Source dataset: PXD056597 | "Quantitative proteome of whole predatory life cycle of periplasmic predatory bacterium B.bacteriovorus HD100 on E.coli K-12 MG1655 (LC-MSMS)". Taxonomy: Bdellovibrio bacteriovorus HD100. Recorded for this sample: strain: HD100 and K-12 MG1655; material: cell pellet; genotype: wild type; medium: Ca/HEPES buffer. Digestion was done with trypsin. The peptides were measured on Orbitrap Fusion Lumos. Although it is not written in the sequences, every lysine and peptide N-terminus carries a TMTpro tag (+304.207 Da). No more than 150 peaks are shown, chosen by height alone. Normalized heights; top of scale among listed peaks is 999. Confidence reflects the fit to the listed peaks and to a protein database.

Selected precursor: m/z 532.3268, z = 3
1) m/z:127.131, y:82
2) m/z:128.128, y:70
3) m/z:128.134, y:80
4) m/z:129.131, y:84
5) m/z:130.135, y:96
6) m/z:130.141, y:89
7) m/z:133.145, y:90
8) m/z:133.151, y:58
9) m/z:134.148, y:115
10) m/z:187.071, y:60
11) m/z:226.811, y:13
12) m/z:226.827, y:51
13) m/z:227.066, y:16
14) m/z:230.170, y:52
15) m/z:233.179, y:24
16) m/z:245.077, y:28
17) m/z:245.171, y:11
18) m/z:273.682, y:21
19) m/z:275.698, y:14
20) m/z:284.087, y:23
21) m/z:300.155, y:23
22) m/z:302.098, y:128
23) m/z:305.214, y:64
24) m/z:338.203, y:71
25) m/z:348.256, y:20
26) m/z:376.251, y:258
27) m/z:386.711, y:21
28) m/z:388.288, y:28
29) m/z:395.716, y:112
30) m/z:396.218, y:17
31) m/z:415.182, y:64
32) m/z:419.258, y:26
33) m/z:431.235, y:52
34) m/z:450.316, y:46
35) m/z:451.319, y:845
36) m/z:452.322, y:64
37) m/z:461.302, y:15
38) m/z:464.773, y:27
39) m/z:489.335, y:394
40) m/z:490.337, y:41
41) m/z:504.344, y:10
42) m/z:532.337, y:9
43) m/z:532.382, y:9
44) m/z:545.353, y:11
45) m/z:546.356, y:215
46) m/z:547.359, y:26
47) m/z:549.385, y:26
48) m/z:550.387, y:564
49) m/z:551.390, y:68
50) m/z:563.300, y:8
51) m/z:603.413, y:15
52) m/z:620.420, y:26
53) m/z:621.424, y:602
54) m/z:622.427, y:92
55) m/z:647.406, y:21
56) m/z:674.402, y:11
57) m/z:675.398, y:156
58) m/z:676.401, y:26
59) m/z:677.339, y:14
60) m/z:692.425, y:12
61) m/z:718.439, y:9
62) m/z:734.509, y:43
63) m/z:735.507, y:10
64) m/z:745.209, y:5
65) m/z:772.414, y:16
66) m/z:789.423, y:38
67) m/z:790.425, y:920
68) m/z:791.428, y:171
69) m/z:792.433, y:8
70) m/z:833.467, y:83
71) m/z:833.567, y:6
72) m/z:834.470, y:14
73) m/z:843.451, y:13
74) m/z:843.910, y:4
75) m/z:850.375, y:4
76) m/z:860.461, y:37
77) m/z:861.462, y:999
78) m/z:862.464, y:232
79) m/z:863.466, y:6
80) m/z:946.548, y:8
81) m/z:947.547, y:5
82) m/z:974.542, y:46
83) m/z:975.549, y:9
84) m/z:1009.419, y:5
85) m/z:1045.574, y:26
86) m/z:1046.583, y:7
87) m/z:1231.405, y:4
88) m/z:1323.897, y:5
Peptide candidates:
  ALGEDAIAVK: 0.99
Modified residues: only the fixed ones | Chemical formula: C59[13C]14H125N13[15N]4O21 | Cleavages seen: 9 of 9 | Precursor neutral mass: 1593.959 Da | Residues the ladder does not order: none
Ions assigned: 127.131 (tag reporter), 128.128 (tag reporter), 128.134 (tag reporter), 129.131 (tag reporter), 130.135 (tag reporter), 130.141 (tag reporter), 133.145 (tag reporter), 133.151 (tag reporter), 134.148 (tag reporter), 187.071 (internal-GE), 227.066 (internal-ED-H2O), 245.077 (internal-ED), 275.698 (y2²⁺), 284.087 (internal-GED-H2O), 300.155 (internal-LGE), 302.098 (internal-GED), 305.214 (intact tag), 348.256 (a1), 376.251 (b1), 415.182 (internal-LGED), 451.319 (y1), 452.322 (y1 iso1), 489.335 (b2), 490.337 (b2 iso1), 546.356 (b3), 547.359 (b3 iso1), 550.387 (y2), 551.390 (y2 iso1), 603.413 (y3-H2O), 621.424 (y3), 622.427 (y3 iso1), 647.406 (a4), 675.398 (b4), 676.401 (b4 iso1), 734.509 (y4), 735.507 (y4 iso1), 772.414 (b5-H2O), 790.425 (b5), 791.428 (b5 iso1), 792.433 (b5 iso2), 833.467 (a6), 834.470 (a6 iso1), 843.451 (b6-H2O), 861.462 (b6), 862.464 (b6 iso1), 863.466 (b6 iso2), 946.548 (a7), 947.547 (a7 iso1), 974.542 (b7), 975.549 (b7 iso1), 1045.574 (b8), 1046.583 (b8 iso1)